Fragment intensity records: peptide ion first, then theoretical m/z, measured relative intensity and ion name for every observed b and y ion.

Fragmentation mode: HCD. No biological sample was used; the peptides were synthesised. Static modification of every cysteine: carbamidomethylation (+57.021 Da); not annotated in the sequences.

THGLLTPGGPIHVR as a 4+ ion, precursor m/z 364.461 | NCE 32
1. 175.119 25% "y1"
2. 206.127 14% "y3++"
3. 239.114 39% "b2"
4. 261.655 5% "b5++"
5. 262.669 2% "y4++"
6. 274.187 31% "y2"
7. 278.164 32% "y8+++"
8. 296.135 59% "b3"
9. 311.195 34% "y5++"
10. 312.179 7% "b6++"
11. 339.706 26% "y6++"
12. 368.217 37% "y7++"
13. 409.219 64% "b4"
14. 411.246 73% "y3"
15. 416.743 49% "y8++"
16. 522.303 44% "b5"
17. 524.330 24% "y4"
18. 621.383 24% "y5"
19. 623.351 3% "b6"
20. 678.405 33% "y6"
21. 735.426 100% "y7"

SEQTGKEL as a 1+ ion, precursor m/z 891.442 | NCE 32
1. 217.082 17% "b2"
2. 345.140 37% "b3"
3. 389.239 30% "y3"
4. 446.188 45% "b4"
5. 446.261 49% "y4"
6. 503.210 16% "b5"
7. 547.309 40% "y5"
8. 631.305 17% "b6"
9. 675.367 11% "y6"
10. 760.347 100% "b7"

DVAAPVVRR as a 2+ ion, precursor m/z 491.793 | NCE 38
1. 175.119 53% "y1"
2. 215.103 100% "b2"
3. 286.140 69% "b3"
4. 313.708 70% "y5++"
5. 331.220 3% "y2"
6. 349.227 33% "y6++"
7. 357.177 5% "b4"
8. 384.746 31% "y7++"
9. 430.288 5% "y3"
10. 434.280 64% "y8++"
11. 529.357 5% "y4"
12. 626.410 45% "y5"
13. 697.447 11% "y6"
14. 768.484 14% "y7"
15. 808.468 3% "b8"

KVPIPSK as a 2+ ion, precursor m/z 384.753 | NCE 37
1. 147.113 14% "y1"
2. 228.171 4% "b2"
3. 234.145 23% "y2"
4. 271.171 1% "y5++"
5. 331.198 100% "y3"
6. 444.282 4% "y4"
7. 541.334 6% "y5"

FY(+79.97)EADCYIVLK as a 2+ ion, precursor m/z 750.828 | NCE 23
1. 147.113 17% "y1"
2. 260.197 36% "y2"
3. 359.265 47% "y3"
4. 391.105 99% "b2"
5. 472.349 12% "y4"
6. 520.148 61% "b3"
7. 591.185 33% "b4"
8. 706.212 13% "b5"
9. 795.443 47% "y6"
10. 910.470 72% "y7"
11. 981.507 60% "y8"
12. 1110.550 100% "y9"
13. 1142.390 17% "b8"
14. 1353.580 15% "y10"

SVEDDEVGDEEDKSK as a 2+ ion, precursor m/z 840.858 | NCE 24
1. 147.113 4% "y1"
2. 187.108 32% "b2"
3. 234.145 16% "y2"
4. 316.150 10% "b3"
5. 362.240 14% "y3"
6. 431.177 8% "b4"
7. 477.267 9% "y4"
8. 546.204 14% "b5"
9. 568.259 2% "y10++"
10. 606.309 7% "y5"
11. 625.773 14% "y11++"
12. 675.247 22% "b6"
13. 683.286 26% "y12++"
14. 735.352 21% "y6"
15. 747.808 100% "y13++"
16. 774.315 13% "b7"
17. 797.342 8% "y14++"
18. 831.337 2% "b8"
19. 850.379 11% "y7"
20. 907.400 90% "y8"
21. 946.364 8% "b9"
22. 1006.469 40% "y9"
23. 1135.511 25% "y10"
24. 1204.449 4% "b11"
25. 1250.538 18% "y11"
26. 1319.476 7% "b12"
27. 1365.565 19% "y12"
28. 1447.571 3% "b13"
29. 1494.608 23% "y13"
30. 1534.603 6% "b14"